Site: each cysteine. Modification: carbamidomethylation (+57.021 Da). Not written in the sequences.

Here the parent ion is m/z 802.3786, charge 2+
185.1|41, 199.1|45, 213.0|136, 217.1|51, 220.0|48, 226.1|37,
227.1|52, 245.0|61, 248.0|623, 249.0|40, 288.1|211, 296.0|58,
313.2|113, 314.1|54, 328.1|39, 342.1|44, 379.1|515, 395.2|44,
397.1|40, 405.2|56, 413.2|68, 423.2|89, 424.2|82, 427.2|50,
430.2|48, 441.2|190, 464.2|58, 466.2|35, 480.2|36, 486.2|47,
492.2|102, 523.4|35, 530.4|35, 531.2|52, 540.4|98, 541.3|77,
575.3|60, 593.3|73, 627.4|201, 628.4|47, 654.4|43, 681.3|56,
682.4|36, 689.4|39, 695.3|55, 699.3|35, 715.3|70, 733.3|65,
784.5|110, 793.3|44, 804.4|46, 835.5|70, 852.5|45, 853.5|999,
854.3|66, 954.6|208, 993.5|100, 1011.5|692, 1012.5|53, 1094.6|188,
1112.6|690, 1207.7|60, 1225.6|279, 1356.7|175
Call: SCMLTGTPESVQSAK(+8.01)
Reliability: secure
Modified residues: a heavy SILAC label on K15; Theoretical neutral mass: 1602.7473 Da; Precursor mass error: -2.9 ppm; Share of listed intensity explained: 73%; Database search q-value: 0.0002; From protein: Far upstream element-binding protein 1 (FUBP1, Q96AE4); Observed mass: 1602.743 Da; Residues the ladder does not order: S1-C2, P8-E9, A14-K15
Fragment annotation:
185.1|41 ?, 199.1|45 ?, 213.0|136 ?, 217.1|51 ?, 220.0|48 a2, 226.1|37 y2,
227.1|52 ?, 245.0|61 ?, 248.0|623 b2, 249.0|40 ?, 288.1|211 ?, 296.0|58 ?,
313.2|113 y3, 314.1|54 ?, 328.1|39 ?, 342.1|44 ?, 379.1|515 b3, 395.2|44 ?,
397.1|40 ?, 405.2|56 ?, 413.2|68 ?, 423.2|89 y4-H2O, 424.2|82 ?, 427.2|50 ?,
430.2|48 ?, 441.2|190 y4, 464.2|58 a4, 466.2|35 ?, 480.2|36 ?, 486.2|47 ?,
492.2|102 b4, 523.4|35 y5-NH3, 530.4|35 ?, 531.2|52 ?, 540.4|98 y5, 541.3|77 ?,
575.3|60 b5-H2O, 593.3|73 b5, 627.4|201 y6, 628.4|47 y6 13C, 654.4|43 ?, 681.3|56 ?,
682.4|36 ?, 689.4|39 ?, 695.3|55 ?, 699.3|35 ?, 715.3|70 ?, 733.3|65 b7-H2O,
784.5|110 ?, 793.3|44 ?, 804.4|46 ?, 835.5|70 y8-H2O, 852.5|45 ?, 853.5|999 y8,
854.3|66 ?, 954.6|208 y9, 993.5|100 y10-H2O, 1011.5|692 y10, 1012.5|53 y10 13C, 1094.6|188 y11-H2O,
1112.6|690 y11, 1207.7|60 y12-H2O, 1225.6|279 y12, 1356.7|175 y13

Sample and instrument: The sample comes from Homo sapiens. Protein digestion was performed with trypsin. Which instrument and fragmentation? Orbitrap Ascend and HCD. Fragment tolerance: 0.5 m/z.